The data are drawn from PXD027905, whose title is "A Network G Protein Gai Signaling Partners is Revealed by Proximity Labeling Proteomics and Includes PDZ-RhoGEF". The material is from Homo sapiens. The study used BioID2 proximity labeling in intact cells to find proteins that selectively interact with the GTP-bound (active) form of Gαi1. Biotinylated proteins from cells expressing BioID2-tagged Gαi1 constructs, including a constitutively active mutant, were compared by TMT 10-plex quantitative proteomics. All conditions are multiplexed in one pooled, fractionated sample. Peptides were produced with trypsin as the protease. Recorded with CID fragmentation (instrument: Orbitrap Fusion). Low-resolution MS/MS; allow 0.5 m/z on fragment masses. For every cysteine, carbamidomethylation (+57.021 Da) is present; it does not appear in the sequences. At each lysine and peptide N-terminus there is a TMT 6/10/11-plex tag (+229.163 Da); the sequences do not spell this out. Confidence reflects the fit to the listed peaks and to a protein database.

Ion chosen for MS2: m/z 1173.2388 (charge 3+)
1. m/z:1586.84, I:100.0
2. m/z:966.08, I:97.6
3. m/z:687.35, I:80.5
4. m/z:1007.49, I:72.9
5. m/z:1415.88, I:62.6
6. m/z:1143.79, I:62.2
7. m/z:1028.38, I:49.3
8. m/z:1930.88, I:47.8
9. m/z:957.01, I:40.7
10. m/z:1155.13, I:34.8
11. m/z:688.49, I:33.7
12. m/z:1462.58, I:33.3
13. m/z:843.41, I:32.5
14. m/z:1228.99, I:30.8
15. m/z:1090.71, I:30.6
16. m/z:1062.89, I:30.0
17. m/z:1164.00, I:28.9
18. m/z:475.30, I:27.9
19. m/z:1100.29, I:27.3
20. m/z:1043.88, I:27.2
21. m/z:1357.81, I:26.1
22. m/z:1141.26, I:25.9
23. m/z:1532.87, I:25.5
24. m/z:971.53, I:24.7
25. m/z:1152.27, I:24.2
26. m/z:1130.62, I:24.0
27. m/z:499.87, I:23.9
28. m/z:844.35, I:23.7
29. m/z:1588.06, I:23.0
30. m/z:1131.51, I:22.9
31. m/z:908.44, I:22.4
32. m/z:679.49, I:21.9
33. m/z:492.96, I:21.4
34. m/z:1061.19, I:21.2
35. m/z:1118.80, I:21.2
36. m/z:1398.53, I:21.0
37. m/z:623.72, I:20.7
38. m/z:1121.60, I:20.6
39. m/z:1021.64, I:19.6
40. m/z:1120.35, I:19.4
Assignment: GTPSDGVSLSNLTQPSLTATDQQQQEEHYR as its M+1 isotope
Assignment confidence: 90%
Could also be: none
PTMs: only the fixed ones | Theoretical neutral mass: 3515.6967 Da | Intensity explained: 55% | Backbone bonds with an ion: 9 of 29 | From protein: Regulation of nuclear pre-mRNA domain-containing protein 2 (RPRD2, Q5VT52) | Organism: Homo sapiens | Observed mass: 3516.695 Da (M+1 peak) | Stretches of unproven order: G1-D5, G6-V7, S8-S10, N11-L12, T13-Q14, P15-T18, T20-D21, Q22-E27, H28-R30
Fragment annotation: {"b14": 1586.84, "y16²⁺": 966.08, "b5": 687.35, "y25²⁺": 1415.88, "b19²⁺": 1028.38, "y16": 1930.88, "y16-H2O²⁺": 957.01, "b5+i": 688.49, "b7": 843.41, "y3": 475.30, "y28³⁺ or b9": 1043.88, "b12": 1357.81, "y12": 1532.87, "y7-H2O": 971.53, "b10": 1130.62, "y15-H2O²⁺": 908.44, "b12²⁺": 679.49, "y9²⁺": 623.72}